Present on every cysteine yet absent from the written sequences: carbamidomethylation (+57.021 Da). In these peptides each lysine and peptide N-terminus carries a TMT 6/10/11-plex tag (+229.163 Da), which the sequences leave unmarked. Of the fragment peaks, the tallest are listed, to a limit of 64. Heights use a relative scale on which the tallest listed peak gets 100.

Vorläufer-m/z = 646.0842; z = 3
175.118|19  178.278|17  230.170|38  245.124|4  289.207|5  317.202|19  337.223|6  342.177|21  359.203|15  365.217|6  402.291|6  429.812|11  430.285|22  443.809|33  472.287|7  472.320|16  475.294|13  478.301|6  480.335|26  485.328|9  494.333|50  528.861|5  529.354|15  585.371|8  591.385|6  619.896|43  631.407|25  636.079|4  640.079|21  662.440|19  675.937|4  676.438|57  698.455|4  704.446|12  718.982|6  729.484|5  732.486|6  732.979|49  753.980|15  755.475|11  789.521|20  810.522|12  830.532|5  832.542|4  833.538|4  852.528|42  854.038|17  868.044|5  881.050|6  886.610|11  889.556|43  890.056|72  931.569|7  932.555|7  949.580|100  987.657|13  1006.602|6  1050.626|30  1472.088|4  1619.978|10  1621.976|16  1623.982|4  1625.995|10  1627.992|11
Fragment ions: 175.118: y1 +R; 359.203: y3 +PS; 472.287: y4 +L; 585.371: y5 +L; 698.455: y6 +I; 755.475: y7 +G; 852.528: y8 +P; 949.580: y9 +P; 475.294: y9++; 1050.626: y10 +T; 704.446: y11++ +K; 753.980: y12++ +V; 810.522: y13++ +I; 317.202: b1 +S; 430.285: b2 +I; 529.354: b3 +V; 886.610: b4 +K; 443.809: b4++; 987.657: b5 +T; 494.333: b5++; 591.385: b7++ +PP; 619.896: b8++ +G; 676.438: b9++ +I; 732.979: b10++ +L; 789.521: b11++ +L; 245.124: y2-NH3; 342.177: y3-NH3; 931.569: y9-H2O; 932.555: y9-NH3; 485.328: b5-H2O++; 289.207: a1; 402.291: a2; 640.079: parent-H2O+++; 365.217: internal PPGI; 478.301: internal PPGIL; 230.170: intact tag
Rank 1: SIVKTPPGILLPSR (confident, 99%)
Mods: only the fixed ones | Calculated mass: 1935.2287 Da | Mass error: +1.1 ppm | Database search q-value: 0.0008 | From protein: Fibrinogen alpha chain (FGA, A0A8I3NBI4) | Location: 569-582 | Measured neutral mass: 1935.231 Da

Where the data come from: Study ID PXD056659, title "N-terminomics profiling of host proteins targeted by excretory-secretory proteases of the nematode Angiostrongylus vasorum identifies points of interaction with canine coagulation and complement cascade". Species listed for the study: Canis lupus familiaris and Angiostrongylus vasorum. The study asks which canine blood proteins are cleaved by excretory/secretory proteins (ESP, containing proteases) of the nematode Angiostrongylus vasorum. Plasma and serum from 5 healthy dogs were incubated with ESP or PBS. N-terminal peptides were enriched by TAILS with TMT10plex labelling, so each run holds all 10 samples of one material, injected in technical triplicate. Sample details: material: plasma (citrate); health: healthy; tmt channels: Angiostrongylus vasorum ESP-treated and PBS control, 5 dogs each; extract: post-polymer N-terminal peptides (TAILS). Digestion was done with trypsin. Instrument: Orbitrap Fusion Lumos (fragmentation by HCD).